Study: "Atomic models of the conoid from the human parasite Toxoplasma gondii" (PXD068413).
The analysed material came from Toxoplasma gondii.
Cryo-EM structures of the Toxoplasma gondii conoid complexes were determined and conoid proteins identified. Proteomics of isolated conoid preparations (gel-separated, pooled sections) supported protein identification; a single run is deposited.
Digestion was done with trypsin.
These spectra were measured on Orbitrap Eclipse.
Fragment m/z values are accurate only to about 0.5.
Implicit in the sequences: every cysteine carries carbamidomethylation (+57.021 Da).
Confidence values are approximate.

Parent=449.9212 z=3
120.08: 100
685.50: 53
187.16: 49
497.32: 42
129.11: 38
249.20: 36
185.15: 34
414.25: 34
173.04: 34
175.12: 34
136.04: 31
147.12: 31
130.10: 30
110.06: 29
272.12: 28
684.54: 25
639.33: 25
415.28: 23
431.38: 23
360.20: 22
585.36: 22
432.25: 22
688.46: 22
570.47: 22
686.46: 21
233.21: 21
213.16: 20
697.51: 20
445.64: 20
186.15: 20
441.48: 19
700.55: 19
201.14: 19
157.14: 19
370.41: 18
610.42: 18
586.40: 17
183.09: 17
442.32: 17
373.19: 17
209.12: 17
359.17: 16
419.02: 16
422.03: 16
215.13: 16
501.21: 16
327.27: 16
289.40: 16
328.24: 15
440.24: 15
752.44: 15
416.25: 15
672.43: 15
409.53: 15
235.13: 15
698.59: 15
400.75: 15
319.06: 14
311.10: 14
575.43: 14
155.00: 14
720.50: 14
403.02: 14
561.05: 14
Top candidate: QPGALSALLHANR [99%]
Calculated monoisotopic mass: 1346.7419 Da
Error: -0.1 ppm
Share of listed intensity explained: 16%
Bonds covered: 4 of 12
Species: Toxoplasma gondii
Interpreted peaks:
110.06 imm(H)
157.14 y1-H2O
175.12 y1
209.12 b2-NH3
249.20 y4^2
360.20 y3
441.48 y8^2
497.32 y4
610.42 y5 or y12^2